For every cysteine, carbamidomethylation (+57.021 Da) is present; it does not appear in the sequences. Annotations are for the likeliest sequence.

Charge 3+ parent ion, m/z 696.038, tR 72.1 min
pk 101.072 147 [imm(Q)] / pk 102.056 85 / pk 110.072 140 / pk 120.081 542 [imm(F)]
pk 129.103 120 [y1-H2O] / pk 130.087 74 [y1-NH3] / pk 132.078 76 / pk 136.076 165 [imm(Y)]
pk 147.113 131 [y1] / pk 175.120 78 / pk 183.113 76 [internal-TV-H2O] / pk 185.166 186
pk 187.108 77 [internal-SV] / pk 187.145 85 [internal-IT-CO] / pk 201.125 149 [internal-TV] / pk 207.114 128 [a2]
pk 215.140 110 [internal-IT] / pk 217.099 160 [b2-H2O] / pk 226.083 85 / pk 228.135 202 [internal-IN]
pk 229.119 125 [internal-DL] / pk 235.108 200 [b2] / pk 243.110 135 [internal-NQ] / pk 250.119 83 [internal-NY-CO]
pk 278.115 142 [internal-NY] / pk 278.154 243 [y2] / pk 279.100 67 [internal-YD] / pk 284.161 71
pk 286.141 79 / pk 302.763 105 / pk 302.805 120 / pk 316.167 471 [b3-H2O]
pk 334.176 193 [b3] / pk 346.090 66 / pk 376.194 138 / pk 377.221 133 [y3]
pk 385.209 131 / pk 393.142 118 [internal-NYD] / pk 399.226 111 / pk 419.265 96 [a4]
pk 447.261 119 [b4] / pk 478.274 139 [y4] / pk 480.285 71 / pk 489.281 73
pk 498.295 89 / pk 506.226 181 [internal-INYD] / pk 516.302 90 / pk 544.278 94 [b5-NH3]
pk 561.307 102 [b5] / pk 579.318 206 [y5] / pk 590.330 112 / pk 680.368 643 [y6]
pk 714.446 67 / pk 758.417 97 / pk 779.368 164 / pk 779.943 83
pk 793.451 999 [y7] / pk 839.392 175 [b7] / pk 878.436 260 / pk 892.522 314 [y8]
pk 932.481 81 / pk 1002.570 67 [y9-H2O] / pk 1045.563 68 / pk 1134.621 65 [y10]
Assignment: FSVINYDLNQVITTTVMK [99%]
Elemental formula: C94H152N22O29S
Share of listed intensity explained: 73%
Bonds covered: 14 of 17
Neutral mass: 2085.092 Da
Order not shown by the fragments: F1-S2, Y6-D7, N9-Q10

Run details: The study's record names Mus musculus and Rattus norvegicus. The proteins had been digested by trypsin. Acquired with HCD fragmentation.